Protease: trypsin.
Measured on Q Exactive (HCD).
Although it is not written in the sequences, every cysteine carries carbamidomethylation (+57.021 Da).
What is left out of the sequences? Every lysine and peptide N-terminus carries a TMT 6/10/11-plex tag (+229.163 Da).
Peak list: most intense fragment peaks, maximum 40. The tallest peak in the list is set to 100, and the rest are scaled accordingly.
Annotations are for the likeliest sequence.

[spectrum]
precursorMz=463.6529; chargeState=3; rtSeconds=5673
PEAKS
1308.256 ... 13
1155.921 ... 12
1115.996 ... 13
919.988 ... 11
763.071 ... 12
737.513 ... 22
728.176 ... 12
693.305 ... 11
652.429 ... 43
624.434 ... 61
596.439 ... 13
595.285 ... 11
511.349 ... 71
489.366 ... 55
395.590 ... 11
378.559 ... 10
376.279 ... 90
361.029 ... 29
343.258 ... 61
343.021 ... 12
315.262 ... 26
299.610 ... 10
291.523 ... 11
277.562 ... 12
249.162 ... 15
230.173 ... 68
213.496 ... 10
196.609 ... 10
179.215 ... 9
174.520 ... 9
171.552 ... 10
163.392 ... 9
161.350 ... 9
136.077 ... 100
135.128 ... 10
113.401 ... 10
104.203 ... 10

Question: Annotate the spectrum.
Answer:
m/z 376.279: y1+ +K
m/z 489.366: y2+ +L
m/z 652.429: y3+ +Y
m/z 343.258: b1+ +I
m/z 511.349: b3+ +PA
m/z 624.434: b4+ +L
m/z 737.513: b5+ +L
m/z 315.262: a1+
m/z 596.439: a4+
m/z 136.077: imm Y
m/z 230.173: whole tag

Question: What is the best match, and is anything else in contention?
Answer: IPALLYLK (0.99)

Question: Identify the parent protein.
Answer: Sialidase-2 (Neu2, Q9JMH3, Mus musculus), residues 22 to 29.

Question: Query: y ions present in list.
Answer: y1, y2 and y3.

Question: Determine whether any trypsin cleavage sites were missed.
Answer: None present.

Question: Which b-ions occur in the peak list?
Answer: b1, b3, b4 and b5.